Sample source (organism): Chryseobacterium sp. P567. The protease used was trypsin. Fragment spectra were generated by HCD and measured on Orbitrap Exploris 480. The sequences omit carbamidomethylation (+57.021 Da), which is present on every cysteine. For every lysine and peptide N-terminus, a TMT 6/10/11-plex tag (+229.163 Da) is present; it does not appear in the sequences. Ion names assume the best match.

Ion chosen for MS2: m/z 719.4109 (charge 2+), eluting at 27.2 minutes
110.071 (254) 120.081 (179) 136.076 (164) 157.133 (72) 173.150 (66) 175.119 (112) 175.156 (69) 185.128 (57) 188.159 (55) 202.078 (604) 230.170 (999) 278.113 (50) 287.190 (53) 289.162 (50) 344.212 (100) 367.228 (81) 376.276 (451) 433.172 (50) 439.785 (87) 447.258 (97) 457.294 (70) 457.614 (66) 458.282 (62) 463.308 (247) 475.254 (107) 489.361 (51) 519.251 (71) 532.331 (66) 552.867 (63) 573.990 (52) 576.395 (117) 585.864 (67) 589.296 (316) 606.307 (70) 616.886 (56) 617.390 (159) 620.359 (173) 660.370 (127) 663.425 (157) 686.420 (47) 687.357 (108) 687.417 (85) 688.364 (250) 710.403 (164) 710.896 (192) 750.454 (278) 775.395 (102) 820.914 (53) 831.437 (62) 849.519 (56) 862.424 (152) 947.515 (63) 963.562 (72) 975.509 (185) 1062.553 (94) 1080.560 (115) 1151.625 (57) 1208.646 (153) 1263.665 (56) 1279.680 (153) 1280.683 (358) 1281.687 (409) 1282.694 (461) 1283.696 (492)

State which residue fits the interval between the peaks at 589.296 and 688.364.
The gap is 99.068, which matches valine (V), residue mass 99.068.

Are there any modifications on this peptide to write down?
No reportable modification.

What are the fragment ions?
y1+ +K = 376.28, y2+ +S = 463.31, y3+ +L = 576.40, y4+ +S = 663.43, y5+ +S = 750.45, y6+ +V = 849.52, y7+ +N = 963.56, y9+ +GM = 1151.63, b1+ +G = 287.19, b2+ +G = 344.21, b3+ +M = 475.25, b4+ +N = 589.30, b5+ +V = 688.36, b6+ +S = 775.40, b7+ +S = 862.42, b8+ +L = 975.51, b9+ +S = 1062.55, a3+ = 447.26, a5+ = 660.37, a8+ = 947.52, precursor-H2O++ = 710.40, precursor-NH3++ = 710.90, whole tag = 230.17

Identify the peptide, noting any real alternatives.
GGMNVSSLSK 99%

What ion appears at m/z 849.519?
The ion at m/z 849.519 is y6+, corresponding to the last 6 residues (VSSLSK), charge 1+.

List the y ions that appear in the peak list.
y1, y2, y3, y4, y5, y6, y7 and y9.

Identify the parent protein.
Opacity protein (AOB46_12215, A0A0N0IVZ2, Chryseobacterium indologenes), residues 33 to 42.